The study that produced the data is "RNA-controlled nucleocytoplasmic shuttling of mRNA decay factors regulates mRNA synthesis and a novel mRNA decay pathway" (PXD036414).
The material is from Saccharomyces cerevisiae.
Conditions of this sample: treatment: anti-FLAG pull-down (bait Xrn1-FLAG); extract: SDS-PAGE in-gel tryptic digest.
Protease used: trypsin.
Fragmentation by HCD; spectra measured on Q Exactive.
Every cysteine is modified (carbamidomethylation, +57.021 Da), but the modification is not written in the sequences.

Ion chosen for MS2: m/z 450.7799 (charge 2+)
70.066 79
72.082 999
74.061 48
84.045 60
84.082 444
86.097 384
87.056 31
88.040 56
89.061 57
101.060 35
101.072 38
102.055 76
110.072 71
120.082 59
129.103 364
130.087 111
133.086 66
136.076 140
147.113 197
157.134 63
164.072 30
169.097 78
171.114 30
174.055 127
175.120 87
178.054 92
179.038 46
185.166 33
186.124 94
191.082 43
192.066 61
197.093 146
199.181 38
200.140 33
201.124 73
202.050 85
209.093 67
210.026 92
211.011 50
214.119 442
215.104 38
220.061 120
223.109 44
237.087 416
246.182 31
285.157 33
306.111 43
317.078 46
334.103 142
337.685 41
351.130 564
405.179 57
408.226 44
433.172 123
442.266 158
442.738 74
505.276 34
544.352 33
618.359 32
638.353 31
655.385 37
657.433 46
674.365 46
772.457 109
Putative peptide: KDILNAVK
Conf.: secure, 99%
Competing matches: none
Mods: none
Molecular formula: C40H73N11O12
Monoisotopic mass: 899.5440 Da
Cleavages seen: 5 of 7
Organism: Saccharomyces cerevisiae
Precursor neutral mass: 899.545 Da
Order not fixed by the main ion series: L4-A6
Explained peaks: 72.08 V immonium | 84.08 K-NH3 immonium | 86.10 L/I immonium | 129.10 y1-H2O | 147.11 y1 | 442.27 precursor-NH3 2+ | 130.09 y1-NH3 | 772.46 y7 | 88.04 D immonium | 657.43 y6 | 655.39 b6 | 544.35 y5 | 285.16 int. NAV | 87.06 N immonium | 638.35 b6-NH3 | 246.18 y2